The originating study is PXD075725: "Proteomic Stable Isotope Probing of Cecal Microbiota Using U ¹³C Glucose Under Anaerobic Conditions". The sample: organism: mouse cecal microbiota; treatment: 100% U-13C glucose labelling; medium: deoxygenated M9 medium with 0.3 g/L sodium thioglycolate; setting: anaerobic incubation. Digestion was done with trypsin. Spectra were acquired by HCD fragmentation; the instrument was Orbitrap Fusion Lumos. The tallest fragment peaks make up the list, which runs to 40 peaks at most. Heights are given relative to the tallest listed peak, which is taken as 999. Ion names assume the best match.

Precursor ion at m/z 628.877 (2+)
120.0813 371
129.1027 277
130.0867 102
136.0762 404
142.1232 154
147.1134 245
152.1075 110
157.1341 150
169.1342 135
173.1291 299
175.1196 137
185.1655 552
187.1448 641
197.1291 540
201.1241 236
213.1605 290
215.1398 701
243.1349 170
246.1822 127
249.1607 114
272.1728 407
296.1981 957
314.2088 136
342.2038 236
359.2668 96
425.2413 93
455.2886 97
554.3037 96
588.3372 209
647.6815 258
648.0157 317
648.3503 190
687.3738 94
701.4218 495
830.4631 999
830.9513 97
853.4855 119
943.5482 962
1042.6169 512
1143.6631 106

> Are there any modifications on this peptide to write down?
No reportable modification.

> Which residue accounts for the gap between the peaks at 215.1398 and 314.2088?
Gap: 99.0690 | Match: valine (V) | Residue mass: 99.0684

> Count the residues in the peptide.
The peptide is 11 residues long.

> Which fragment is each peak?
y1-18 (129.1027), y1-17 (130.0867), y1 (147.1134), TV-28 internal (173.1291), VL-28 internal (185.1655), a2 (187.1448), b2-18 (197.1291), TV internal (201.1241), VL internal (213.1605), b2 (215.1398), LE internal (243.1349), y2 (246.1822), b3-18 (296.1981), b3 (314.2088), VLE internal (342.2038), y3 (359.2668), VLEL internal (455.2886), y5 (588.3372), y6 (701.4218), y7 (830.4631), y8 (943.5482), y9 (1042.6169), y10 (1143.6631)

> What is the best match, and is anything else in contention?
LTVLELNDLVK
Confidence in the match: 0.99
Also possible: n/a